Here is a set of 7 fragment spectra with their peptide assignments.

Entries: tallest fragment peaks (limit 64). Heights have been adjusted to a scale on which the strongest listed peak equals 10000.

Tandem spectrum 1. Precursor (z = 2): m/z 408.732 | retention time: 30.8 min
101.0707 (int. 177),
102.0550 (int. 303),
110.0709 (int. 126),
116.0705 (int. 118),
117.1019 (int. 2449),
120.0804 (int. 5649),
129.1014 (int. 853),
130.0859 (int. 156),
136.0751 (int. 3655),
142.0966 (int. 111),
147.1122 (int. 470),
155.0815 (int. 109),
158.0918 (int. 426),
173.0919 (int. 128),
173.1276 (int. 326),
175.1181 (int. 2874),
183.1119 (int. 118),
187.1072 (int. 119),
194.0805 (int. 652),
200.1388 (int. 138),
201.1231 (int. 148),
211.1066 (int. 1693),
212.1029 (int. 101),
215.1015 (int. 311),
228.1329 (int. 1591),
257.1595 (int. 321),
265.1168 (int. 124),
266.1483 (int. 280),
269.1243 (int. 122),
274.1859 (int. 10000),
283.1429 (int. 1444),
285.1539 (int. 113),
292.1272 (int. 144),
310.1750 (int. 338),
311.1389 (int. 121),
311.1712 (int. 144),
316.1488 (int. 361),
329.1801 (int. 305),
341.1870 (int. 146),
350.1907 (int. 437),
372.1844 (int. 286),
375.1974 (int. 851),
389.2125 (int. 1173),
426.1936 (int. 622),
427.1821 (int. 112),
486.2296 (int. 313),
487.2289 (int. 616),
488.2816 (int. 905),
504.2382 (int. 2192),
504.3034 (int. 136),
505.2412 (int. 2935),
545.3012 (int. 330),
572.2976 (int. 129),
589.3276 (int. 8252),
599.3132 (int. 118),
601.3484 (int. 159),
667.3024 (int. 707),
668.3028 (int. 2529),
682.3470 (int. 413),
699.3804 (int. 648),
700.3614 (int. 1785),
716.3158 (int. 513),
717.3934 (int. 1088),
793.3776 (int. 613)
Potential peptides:
- VQTVDVR, 0.99
Modifications: none | Elemental formula: C34H61N11O12 | Intensity explained: 51% | Species: Vibrio cholerae | Residues the ladder does not order: V1-Q2
Labelled peaks: 101.0707 -> Imm-Q, 158.0918 -> y1-NH3, 173.1276 -> TV-CO internal, 175.1181 -> y1, 183.1119 -> TV-H2O internal, 187.1072 -> VD-CO internal, 200.1388 -> a2, 201.1231 -> TV internal, 211.1066 -> b2-NH3, 215.1015 -> VD internal, 228.1329 -> b2, 257.1595 -> y2-NH3, 274.1859 -> y2, 311.1712 -> b3-H2O, 316.1488 -> TVD internal, 329.1801 -> b3, 350.1907 -> y6-H2O^2+, 372.1844 -> y3-NH3, 389.2125 -> y3, 488.2816 -> y4, 572.2976 -> y5-NH3, 589.3276 -> y5, 699.3804 -> y6-H2O, 700.3614 -> y6-NH3

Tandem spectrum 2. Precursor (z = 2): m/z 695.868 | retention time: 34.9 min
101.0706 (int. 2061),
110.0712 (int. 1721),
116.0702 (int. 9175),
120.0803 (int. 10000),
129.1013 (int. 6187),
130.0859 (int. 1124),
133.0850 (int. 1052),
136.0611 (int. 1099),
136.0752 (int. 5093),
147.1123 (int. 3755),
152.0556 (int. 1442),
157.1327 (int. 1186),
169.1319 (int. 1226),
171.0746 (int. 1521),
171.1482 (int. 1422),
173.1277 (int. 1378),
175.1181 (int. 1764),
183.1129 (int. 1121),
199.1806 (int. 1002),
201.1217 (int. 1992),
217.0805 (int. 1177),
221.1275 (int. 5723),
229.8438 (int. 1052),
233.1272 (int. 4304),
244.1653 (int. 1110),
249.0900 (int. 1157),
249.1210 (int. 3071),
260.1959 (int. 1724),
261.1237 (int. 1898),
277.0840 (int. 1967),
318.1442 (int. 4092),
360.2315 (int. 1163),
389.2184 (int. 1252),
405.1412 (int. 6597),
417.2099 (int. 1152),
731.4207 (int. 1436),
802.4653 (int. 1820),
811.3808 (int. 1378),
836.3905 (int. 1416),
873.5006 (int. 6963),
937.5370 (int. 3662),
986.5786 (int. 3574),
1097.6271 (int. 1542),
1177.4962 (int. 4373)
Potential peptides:
- M(+15.99)EQLAASLEAALK, 0.99
Modifications: oxidation on M1 | Elemental formula: C59H103N15O21S | Intensity explained: 32% | Species: Vibrio cholerae | Residues the ladder does not order: M1-E2, S7-A11
Labelled peaks: 101.0706 -> Imm-Q, 129.1013 -> y1-H2O, 130.0859 -> y1-NH3, 147.1123 -> y1, 249.0900 -> a2, 260.1959 -> y2, 277.0840 -> b2, 405.1412 -> b3, 731.4207 -> y7, 802.4653 -> y8, 873.5006 -> y9, 986.5786 -> y10

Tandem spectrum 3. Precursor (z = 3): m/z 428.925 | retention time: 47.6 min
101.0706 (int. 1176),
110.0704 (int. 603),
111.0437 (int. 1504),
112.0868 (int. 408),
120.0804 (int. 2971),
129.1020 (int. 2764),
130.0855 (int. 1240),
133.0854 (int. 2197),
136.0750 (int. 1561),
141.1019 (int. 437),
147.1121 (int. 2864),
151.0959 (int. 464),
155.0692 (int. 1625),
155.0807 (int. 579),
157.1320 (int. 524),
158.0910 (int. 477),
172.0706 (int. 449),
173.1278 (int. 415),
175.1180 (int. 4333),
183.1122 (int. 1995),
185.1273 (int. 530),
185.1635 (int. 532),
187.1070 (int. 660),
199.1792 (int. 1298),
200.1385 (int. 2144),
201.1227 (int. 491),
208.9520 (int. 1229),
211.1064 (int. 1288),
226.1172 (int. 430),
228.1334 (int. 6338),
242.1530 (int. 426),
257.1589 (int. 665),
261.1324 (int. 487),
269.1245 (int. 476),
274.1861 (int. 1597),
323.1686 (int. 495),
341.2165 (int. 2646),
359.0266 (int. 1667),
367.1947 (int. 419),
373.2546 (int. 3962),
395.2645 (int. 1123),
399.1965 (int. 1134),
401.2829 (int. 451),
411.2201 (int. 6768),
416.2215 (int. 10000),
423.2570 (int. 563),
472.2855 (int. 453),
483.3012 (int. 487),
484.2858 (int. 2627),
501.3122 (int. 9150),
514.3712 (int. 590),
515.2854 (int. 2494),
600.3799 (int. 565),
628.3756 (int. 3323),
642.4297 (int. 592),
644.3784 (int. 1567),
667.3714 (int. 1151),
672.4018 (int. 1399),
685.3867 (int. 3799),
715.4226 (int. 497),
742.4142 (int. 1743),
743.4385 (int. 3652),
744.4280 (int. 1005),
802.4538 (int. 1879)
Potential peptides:
- KALLDSGVQVVR, 0.99
Modifications: none | Elemental formula: C56H101N17O17 | Intensity explained: 31% | Species: Vibrio cholerae | Residues the ladder does not order: K1-A2, L3-D5, S6-G7
Labelled peaks: 101.0706 -> Imm-Q, 112.0868 -> Imm-R-NH3, 158.0910 -> y1-NH3, 175.1180 -> y1, 183.1122 -> b2-NH3, 200.1385 -> b2, 257.1589 -> y2-NH3, 274.1861 -> y2, 373.2546 -> y3, 483.3012 -> y4-H2O, 484.2858 -> y4-NH3, 501.3122 -> y4, 600.3799 -> y5, 667.3714 -> b7-H2O, 685.3867 -> b7, 744.4280 -> y7

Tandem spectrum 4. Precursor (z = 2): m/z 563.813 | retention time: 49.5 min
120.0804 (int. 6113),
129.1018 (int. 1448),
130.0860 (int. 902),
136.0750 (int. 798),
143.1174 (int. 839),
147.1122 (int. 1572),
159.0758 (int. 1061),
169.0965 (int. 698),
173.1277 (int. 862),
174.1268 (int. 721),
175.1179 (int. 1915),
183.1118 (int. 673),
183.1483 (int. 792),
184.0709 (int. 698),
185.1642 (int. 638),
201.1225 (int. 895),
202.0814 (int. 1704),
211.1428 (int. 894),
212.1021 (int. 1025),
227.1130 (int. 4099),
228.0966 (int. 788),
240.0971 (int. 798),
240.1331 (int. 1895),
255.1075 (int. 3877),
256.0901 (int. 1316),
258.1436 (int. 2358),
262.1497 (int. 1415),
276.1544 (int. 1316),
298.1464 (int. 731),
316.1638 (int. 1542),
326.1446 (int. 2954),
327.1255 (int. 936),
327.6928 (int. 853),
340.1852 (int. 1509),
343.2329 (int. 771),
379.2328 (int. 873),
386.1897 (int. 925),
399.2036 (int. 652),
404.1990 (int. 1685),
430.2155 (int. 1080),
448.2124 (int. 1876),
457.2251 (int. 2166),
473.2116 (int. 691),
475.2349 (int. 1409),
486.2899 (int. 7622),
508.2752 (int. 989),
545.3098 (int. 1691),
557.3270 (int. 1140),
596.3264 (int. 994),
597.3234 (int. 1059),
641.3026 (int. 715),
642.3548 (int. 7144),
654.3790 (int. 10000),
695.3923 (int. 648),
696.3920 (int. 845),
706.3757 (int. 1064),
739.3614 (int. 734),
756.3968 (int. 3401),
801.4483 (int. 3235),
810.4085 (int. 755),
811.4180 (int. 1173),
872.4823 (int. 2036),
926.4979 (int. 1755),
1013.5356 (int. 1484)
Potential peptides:
- LSGLNPEQLR, 0.99
Modifications: none | Elemental formula: C48H83N15O16 | Intensity explained: 20% | Species: Vibrio cholerae | Residues the ladder does not order: P6-L9
Labelled peaks: 173.1277 -> a2, 175.1179 -> y1, 183.1118 -> b2-H2O, 201.1225 -> b2, 240.1331 -> b3-H2O, 258.1436 -> b3, 642.3548 -> y5, 756.3968 -> y6, 926.4979 -> y8, 1013.5356 -> y9

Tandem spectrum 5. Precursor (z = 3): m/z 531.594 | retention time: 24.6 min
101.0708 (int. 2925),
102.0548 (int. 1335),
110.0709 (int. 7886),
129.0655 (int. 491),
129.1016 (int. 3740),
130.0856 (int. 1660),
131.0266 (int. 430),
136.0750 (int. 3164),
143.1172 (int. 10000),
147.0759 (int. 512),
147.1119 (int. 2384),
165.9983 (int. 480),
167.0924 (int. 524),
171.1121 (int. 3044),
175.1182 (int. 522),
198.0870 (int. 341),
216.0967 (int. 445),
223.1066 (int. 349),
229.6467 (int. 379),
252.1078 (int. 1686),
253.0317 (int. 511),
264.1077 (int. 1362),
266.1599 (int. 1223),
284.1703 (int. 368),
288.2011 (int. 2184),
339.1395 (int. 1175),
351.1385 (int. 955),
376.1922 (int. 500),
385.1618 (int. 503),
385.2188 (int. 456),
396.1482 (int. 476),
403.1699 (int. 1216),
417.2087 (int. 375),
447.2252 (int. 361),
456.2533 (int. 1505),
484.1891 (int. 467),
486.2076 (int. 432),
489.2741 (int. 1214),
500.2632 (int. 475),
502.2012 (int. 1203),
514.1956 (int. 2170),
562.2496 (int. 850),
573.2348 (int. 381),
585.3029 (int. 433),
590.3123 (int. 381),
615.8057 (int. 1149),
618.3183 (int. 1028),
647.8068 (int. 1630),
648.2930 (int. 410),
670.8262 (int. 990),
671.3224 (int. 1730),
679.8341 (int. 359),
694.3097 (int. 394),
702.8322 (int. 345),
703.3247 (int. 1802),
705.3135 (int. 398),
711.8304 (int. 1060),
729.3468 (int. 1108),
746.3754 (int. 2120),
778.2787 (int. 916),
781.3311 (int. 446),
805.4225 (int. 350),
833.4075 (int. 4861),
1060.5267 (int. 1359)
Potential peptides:
- AVQSM(+15.99)NISQERGEK, 0.99
Modifications: oxidation on M5 | Elemental formula: C63H109N21O25S | Intensity explained: 52% | Species: Vibrio cholerae | Residues the ladder does not order: A1-V2, S4-M5, N6-I7, G12-E13
Labelled peaks: 101.0708 -> Imm-Q, 102.0548 -> Imm-E, 129.1016 -> y1-H2O, 130.0856 -> y1-NH3, 143.1172 -> a2, 147.1119 -> y1, 167.0924 -> y3^2+, 171.1121 -> b2, 198.0870 -> QS-H2O internal, 216.0967 -> QS internal, 417.2087 -> y7^2+, 489.2741 -> y4, 615.8057 -> y11-CH4SO^2+, 618.3183 -> y5, 647.8068 -> y11^2+, 679.8341 -> y12-CH4SO^2+, 702.8322 -> y12-H2O^2+, 703.3247 -> y12-NH3^2+, 711.8304 -> y12^2+, 729.3468 -> y6-NH3, 746.3754 -> y6, 833.4075 -> y7, 1060.5267 -> y9

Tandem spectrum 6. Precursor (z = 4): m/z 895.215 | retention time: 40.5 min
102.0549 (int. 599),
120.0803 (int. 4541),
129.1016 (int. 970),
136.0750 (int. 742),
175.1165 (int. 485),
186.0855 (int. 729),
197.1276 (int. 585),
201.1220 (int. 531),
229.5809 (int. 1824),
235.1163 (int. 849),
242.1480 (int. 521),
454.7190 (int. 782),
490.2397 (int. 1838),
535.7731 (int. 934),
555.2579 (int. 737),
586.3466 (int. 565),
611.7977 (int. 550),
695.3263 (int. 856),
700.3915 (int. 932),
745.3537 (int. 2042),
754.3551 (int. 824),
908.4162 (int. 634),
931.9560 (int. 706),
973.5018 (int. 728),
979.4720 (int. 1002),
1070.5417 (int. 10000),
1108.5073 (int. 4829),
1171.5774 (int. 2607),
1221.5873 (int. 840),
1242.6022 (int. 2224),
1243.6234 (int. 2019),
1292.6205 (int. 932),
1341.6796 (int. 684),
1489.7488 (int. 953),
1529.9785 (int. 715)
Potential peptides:
- HPFANQVNAEIANTLGAEIVFVATPGTDNPTQLK, 0.90
Modifications: none | Elemental formula: C159H249N43O51 | Intensity explained: 81% | Species: Vibrio cholerae | Residues the ladder does not order: H1-P2, F3-Q6, V7-N8, N13-T14, L15-F21, G26-D28, P30-K34
Labelled peaks: 102.0549 -> Imm-E, 120.0803 -> Imm-F, 129.1016 -> y1-H2O, 186.0855 -> AN internal, 235.1163 -> b2, 242.1480 -> QL internal, 454.7190 -> b8^2+, 490.2397 -> b9^2+, 535.7731 -> y10^2+, 586.3466 -> y5, 695.3263 -> b6, 700.3915 -> y6, 745.3537 -> b14-H2O^2+, 754.3551 -> b14^2+, 908.4162 -> b8, 973.5018 -> y9, 979.4720 -> b9, 1070.5417 -> y10, 1108.5073 -> b10, 1171.5774 -> y11, 1221.5873 -> b11, 1242.6022 -> y12, 1292.6205 -> b12, 1341.6796 -> y13

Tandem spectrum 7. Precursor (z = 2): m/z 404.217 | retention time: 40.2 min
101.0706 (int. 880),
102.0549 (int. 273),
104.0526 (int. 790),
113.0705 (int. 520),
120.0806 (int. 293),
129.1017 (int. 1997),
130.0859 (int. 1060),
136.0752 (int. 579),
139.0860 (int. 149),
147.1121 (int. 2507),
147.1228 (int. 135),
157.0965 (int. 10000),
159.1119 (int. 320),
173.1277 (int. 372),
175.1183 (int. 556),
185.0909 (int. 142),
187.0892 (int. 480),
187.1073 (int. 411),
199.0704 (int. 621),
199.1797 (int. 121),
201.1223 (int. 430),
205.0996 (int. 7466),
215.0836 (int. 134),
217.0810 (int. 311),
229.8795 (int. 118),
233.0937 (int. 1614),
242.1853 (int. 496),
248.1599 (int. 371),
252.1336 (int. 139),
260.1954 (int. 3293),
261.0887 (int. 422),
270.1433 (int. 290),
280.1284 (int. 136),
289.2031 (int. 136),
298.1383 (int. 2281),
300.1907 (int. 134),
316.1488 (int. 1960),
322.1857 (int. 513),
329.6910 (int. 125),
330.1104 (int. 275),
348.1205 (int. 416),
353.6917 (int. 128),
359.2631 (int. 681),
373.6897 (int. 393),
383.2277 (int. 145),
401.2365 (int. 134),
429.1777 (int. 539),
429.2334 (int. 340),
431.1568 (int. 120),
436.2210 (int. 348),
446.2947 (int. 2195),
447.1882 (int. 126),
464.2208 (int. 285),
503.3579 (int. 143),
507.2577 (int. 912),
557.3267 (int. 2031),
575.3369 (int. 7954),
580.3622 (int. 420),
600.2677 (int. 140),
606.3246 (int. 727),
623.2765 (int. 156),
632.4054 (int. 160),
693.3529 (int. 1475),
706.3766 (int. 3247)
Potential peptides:
- TMESVLK, 0.99
Modifications: none | Elemental formula: C34H62N8O12S | Intensity explained: 66% | Species: Vibrio cholerae | Residues the ladder does not order: none
Labelled peaks: 102.0549 -> Imm-E, 104.0526 -> Imm-M, 129.1017 -> y1-H2O, 130.0859 -> y1-NH3, 147.1121 -> y1, 159.1119 -> SV-CO internal, 187.1073 -> SV internal, 199.0704 -> ES-H2O internal, 205.0996 -> a2, 215.0836 -> b2-H2O, 217.0810 -> ES internal, 233.0937 -> b2, 242.1853 -> y2-H2O, 260.1954 -> y2, 261.0887 -> ME internal, 298.1383 -> ESV-H2O internal, 300.1907 -> SVL internal, 316.1488 -> ESV internal, 330.1104 -> MES-H2O internal, 348.1205 -> MES internal, 353.6917 -> y6^2+, 359.2631 -> y3, 429.2334 -> ESVL internal, 431.1568 -> b4-H2O, 446.2947 -> y4, 447.1882 -> MESV internal, 557.3267 -> y5-H2O, 575.3369 -> y5, 706.3766 -> y6

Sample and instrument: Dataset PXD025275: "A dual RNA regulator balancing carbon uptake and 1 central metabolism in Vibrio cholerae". The sample derives from Vibrio cholerae O1 biovar El Tor str. N16961. Conditions of this sample: material: cell lysate immunoprecipitate; genotype: wild type with SPA-tagged vcdP over-expression plasmid; treatment: anti-FLAG pull-down; medium: LB; time: mid-log phase. Enzymatic digestion was performed using trypsin. Acquisition: HCD on Q Exactive Plus.